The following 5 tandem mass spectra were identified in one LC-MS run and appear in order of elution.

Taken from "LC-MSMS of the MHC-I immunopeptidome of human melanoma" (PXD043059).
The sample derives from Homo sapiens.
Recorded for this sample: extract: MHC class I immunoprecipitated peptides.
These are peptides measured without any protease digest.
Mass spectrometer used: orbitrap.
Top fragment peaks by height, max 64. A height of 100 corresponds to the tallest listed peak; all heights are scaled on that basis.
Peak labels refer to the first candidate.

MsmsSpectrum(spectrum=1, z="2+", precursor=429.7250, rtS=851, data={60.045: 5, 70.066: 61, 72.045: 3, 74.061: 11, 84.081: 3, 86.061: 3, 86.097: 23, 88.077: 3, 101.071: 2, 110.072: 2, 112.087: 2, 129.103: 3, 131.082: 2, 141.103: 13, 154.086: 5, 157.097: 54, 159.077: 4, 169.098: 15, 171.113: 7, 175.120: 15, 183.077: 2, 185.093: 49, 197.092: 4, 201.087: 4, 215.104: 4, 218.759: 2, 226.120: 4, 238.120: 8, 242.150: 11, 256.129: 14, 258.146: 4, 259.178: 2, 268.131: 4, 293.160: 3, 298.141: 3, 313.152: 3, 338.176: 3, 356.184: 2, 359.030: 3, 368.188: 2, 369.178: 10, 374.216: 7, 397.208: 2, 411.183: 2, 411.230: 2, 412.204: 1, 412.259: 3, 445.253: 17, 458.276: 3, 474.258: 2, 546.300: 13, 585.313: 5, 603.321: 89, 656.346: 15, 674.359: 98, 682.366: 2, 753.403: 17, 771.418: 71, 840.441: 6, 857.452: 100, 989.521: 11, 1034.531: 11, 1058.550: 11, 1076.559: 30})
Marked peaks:
  175.12 y1 +R
  374.22 y3 +QA
  445.25 y4 +A
  546.30 y5 +T
  603.32 y6 +G
  674.36 y7 +A
  771.42 y8 +P
  185.09 b2 +SP
  256.13 b3 +A
  313.15 b4 +G
  585.31 y6-H2O
  293.16 y6-H2O++
  656.35 y7-H2O
  753.40 y8-H2O
  238.12 b3-H2O
  60.05 a1
  157.10 a2
  131.08 internal-GT-CO
  141.10 internal-PA-CO
  159.08 internal-GT
  169.10 internal-PA
  226.12 internal-PAG
  70.07 imm(P)
  74.06 imm(T)
  101.07 imm(Q)
  112.09 imm(R-NH3)
Top hit: SPAGTAQAR (confident, 99%)
Modifications: none

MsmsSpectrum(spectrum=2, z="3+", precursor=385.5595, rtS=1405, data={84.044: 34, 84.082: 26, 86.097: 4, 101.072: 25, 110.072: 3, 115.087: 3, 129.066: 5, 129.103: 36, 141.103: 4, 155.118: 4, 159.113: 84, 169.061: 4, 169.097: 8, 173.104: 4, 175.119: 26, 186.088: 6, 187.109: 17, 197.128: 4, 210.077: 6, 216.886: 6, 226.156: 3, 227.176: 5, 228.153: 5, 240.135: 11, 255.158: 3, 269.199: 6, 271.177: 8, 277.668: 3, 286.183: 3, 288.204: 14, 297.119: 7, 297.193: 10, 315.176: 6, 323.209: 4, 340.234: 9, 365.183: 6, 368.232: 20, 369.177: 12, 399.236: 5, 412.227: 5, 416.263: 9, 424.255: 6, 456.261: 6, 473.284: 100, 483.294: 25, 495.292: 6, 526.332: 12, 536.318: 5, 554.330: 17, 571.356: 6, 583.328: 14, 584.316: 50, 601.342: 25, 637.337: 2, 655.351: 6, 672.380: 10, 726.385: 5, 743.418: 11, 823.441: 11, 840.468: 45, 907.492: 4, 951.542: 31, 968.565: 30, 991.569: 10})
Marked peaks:
  175.12 y1 +R
  288.20 y2 +L
  416.26 y3 +Q
  473.28 y4 +G
  601.34 y5 +Q
  672.38 y6 +A
  743.42 y7 +A
  840.47 y8 +P
  968.57 y9 +K
  187.11 b2 +SV
  483.29 b5 +KPA
  554.33 b6 +A
  277.67 b6++
  271.18 y2-NH3
  399.24 y3-NH3
  456.26 y4-NH3
  584.32 y5-NH3
  655.35 y6-NH3
  726.39 y7-NH3
  823.44 y8-NH3
  412.23 y8-NH3++
  951.54 y9-NH3
  169.10 b2-H2O
  297.19 b3-H2O
  536.32 b6-H2O
  159.11 a2
  526.33 a6
  186.09 internal-QG
  226.16 internal-KP
  240.14 internal-PAA
  368.23 internal-KPAA
  84.04 imm(Q-NH3)
  84.08 imm(K-NH3)
  86.10 imm(L/I)
  101.07 imm(Q)
Top hit: SVKPAAQGQLR (confident, 99%)
Modifications: none

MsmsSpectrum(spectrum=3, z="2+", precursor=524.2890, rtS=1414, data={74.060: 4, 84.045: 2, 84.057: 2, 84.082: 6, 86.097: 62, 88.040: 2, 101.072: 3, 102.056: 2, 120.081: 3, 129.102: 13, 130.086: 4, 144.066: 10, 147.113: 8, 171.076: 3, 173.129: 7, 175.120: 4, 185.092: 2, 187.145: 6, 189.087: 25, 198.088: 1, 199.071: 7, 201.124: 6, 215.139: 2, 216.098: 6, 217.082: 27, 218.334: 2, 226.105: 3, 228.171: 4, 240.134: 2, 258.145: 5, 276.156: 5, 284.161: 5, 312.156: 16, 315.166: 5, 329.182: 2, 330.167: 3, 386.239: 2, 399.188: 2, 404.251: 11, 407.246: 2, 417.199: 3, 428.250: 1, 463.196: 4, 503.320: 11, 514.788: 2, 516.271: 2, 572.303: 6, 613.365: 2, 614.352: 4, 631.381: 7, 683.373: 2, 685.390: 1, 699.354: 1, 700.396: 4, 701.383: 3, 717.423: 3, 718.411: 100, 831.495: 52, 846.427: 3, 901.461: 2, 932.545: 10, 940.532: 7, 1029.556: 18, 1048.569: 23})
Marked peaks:
  147.11 y1 +K
  276.16 y2 +E
  404.25 y3 +K
  503.32 y4 +V
  631.38 y5 +Q
  718.41 y6 +S
  831.50 y7 +I
  932.55 y8 +T
  217.08 b2 +DT
  330.17 b3 +I
  417.20 b4 +S
  901.46 b8
  129.10 y1-H2O
  130.09 y1-NH3
  258.15 y2-H2O
  386.24 y3-H2O
  613.37 y5-H2O
  614.35 y5-NH3
  700.40 y6-H2O
  701.38 y6-NH3
  407.25 y7-H2O++
  199.07 b2-H2O
  312.16 b3-H2O
  399.19 b4-H2O
  88.04 a1
  189.09 a2
  173.13 internal-IS-CO
  187.15 internal-TI-CO
  198.09 internal-SQ-H2O
  201.12 internal-IS
  215.14 internal-TI
  216.10 internal-SQ
  228.17 internal-VK
  315.17 internal-SQV
  329.18 internal-ISQ
  428.25 internal-ISQV
  74.06 imm(T)
  84.05 imm(E-H2O)
  84.08 imm(K-NH3)
  86.10 imm(L/I)
  101.07 imm(Q)
  102.06 imm(E)
Top hit: DTISQVKEK (confident, 99%)
Modifications: none

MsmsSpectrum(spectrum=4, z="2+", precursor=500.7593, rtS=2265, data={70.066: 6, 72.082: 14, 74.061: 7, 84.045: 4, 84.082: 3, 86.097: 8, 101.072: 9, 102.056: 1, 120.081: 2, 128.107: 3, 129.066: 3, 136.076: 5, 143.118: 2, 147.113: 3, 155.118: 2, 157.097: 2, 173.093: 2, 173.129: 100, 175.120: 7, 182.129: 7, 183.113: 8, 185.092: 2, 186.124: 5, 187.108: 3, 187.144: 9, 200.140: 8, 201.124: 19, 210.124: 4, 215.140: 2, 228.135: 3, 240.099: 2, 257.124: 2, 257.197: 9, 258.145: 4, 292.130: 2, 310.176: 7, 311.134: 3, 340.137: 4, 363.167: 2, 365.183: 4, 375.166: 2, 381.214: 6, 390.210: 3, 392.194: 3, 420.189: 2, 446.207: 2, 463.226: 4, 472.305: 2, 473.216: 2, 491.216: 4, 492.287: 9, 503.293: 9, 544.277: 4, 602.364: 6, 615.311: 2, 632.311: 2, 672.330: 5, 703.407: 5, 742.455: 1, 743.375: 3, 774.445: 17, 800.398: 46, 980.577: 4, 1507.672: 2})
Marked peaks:
  147.11 y1 +K
  310.18 y2 +Y
  381.21 y3 +A
  544.28 y4 +Y
  615.31 y5 +A
  672.33 y6 +G
  743.38 y7 +A
  800.40 y8 +G
  201.12 b2 +TV
  258.15 b3 +G
  183.11 b2-H2O
  74.06 a1
  173.13 a2
  101.07 internal-GA-CO
  129.07 internal-GA
  157.10 internal-VG
  257.12 internal-GAGA
  292.13 internal-GAY
  363.17 internal-AGAY
  72.08 imm(V)
  84.08 imm(K-NH3)
  136.08 imm(Y)
Top hit: TVGAGAYAYK (confident, 99%)
Modifications: none
Apparently also in the isolation window: QVATVIQSR/2 at m/z 501.29, with y1 175.12, b2 228.14, y3 390.21, y4 503.29, y5 602.36, y6 703.41, y7 774.45

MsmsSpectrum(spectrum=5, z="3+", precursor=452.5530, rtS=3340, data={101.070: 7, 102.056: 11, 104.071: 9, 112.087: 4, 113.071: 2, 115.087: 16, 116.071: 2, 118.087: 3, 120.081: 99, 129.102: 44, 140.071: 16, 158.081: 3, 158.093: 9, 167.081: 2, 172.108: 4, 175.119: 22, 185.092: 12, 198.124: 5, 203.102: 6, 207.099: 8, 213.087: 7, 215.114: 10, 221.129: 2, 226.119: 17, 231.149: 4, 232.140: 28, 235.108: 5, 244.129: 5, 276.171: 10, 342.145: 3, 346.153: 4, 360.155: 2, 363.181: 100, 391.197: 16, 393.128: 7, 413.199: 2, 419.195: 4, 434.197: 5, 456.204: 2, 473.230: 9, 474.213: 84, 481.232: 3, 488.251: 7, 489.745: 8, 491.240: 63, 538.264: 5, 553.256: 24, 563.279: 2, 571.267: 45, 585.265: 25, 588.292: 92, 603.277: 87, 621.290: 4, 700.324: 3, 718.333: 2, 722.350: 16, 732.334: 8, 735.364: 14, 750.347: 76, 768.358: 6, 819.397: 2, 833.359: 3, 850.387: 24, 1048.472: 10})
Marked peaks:
  175.12 y1 +R
  232.14 y2 +G
  363.18 y3 +M
  491.24 y4 +Q
  588.29 y5 +P
  735.36 y6 +F
  850.39 y7 +D
  489.75 y8++ +K
  563.28 y9++ +F
  621.29 b5
  768.36 b6 +F
  158.09 y1-NH3
  215.11 y2-NH3
  346.15 y3-NH3
  473.23 y4-H2O
  474.21 y4-NH3
  571.27 y5-NH3
  718.33 y6-NH3
  833.36 y7-NH3
  481.23 y8-NH3++
  213.09 b2-H2O
  360.16 b3-H2O
  488.25 b4-H2O
  603.28 b5-H2O
  750.35 b6-H2O
  102.06 a1
  203.10 a2
  198.12 internal-PQ-CO
  226.12 internal-PQ
  244.13 internal-KD
  276.17 internal-FK
  391.20 internal-FKD
  538.26 internal-FKDF
  101.07 imm(Q)
  112.09 imm(R-NH3)
  120.08 imm(F)
Top hit: ETFKDFPQMGR (confident, 99%)
Modifications: none